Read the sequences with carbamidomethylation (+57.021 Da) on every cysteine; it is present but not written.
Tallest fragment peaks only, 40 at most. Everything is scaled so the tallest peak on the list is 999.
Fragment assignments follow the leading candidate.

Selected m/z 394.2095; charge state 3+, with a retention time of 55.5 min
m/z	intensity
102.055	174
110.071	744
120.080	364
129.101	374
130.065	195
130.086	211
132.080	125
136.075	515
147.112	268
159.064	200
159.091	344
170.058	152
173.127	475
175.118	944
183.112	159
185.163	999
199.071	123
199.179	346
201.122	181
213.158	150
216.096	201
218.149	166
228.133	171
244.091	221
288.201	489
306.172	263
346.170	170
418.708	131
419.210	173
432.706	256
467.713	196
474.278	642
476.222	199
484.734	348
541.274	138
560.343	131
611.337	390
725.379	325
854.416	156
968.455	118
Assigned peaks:
* 185.16 = a2
* 175.12 = y1
* 110.07 = imm(H)
* 474.28 = y3
* 288.20 = y2
* 611.34 = y4
* 484.73 = y7++
* 159.09 = imm(W)
* 725.38 = y5
* 306.17 = y4++
* 244.09 = int. NE
* 216.10 = int. NE-CO
* 476.22 = y7-NH3++
* 102.06 = imm(E)
* 228.13 = int. LN
* 854.42 = y6
* 213.16 = b2
* 541.27 = y8++
* 418.71 = y6-H2O++
* 968.46 = y7
Matches: {"VLNENHWLR": 0.99}
Modified residues: none; Elemental formula: C53H81N17O14; Mass error: -7.0 ppm; Matched intensity: 60%; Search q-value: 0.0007; Observed mass: 1179.607 Da

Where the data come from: Cleaved with trypsin. Fragment spectra were generated by HCD and measured on Q Exactive.